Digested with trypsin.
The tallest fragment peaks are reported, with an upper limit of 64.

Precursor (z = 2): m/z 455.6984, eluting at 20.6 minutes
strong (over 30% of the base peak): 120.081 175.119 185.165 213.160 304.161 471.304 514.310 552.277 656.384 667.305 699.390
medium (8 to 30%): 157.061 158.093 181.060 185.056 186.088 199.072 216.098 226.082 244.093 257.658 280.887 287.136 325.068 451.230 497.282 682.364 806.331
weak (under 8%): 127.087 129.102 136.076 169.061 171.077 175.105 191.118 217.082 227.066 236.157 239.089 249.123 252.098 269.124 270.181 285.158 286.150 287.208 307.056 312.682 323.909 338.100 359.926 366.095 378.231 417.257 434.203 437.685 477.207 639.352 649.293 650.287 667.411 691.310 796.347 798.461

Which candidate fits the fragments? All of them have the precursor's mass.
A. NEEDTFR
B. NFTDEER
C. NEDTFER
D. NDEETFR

Select C (NEDTFER).

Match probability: 0.99
Fragment assignments: y1 175.119, y2 304.161, y3 451.230, y4 552.277, y5 667.305, y6 796.347, b2 244.093, y1-NH3 158.093, y2-H2O 286.150, y2-NH3 287.136, y3-NH3 434.203, y5-H2O 649.293, b2-H2O 226.082, b2-NH3 227.066, a2 216.098, F immonium 120.081